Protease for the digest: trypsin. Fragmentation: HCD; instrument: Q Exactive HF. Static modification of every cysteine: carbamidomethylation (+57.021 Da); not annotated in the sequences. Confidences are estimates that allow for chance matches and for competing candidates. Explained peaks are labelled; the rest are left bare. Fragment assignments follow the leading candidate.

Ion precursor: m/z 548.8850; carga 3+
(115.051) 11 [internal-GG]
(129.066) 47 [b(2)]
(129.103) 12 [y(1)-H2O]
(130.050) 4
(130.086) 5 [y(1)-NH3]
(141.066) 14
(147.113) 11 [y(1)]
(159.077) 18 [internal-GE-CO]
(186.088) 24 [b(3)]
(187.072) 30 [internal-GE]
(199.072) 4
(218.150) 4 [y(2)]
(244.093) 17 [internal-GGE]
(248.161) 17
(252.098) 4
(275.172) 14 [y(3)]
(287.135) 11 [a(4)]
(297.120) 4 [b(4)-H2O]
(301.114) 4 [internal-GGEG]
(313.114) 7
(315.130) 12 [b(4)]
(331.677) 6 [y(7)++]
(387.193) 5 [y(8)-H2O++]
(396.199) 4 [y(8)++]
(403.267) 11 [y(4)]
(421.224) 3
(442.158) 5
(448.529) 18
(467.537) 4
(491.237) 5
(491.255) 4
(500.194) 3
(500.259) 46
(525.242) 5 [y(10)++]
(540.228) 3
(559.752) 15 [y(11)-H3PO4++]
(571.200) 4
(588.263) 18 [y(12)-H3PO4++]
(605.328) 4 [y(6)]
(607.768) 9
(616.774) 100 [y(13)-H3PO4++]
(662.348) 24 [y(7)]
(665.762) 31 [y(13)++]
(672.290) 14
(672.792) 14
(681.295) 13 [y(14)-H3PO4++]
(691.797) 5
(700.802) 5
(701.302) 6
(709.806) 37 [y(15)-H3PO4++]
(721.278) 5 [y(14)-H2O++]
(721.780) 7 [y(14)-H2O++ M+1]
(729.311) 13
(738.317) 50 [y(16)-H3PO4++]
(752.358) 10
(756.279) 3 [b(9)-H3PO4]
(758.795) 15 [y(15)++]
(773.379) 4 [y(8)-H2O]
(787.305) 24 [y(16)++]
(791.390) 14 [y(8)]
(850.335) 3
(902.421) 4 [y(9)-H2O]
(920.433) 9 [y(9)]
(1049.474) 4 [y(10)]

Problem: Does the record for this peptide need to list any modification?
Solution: The answer is yes: phosphorylation on S7.

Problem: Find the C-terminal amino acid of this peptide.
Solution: It is lysine (K).

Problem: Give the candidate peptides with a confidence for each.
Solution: AGGEGGS[+79.9663]EEEGSDKGAK
ID confidence: very high
Also possible: none

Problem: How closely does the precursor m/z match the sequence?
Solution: m/z (calc) = 548.8843; error = +1.2 ppm.

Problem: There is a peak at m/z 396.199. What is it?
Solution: The signal at m/z 396.199 corresponds to y(8)++, namely the last 8 residues (EGSDKGAK), charge 2+.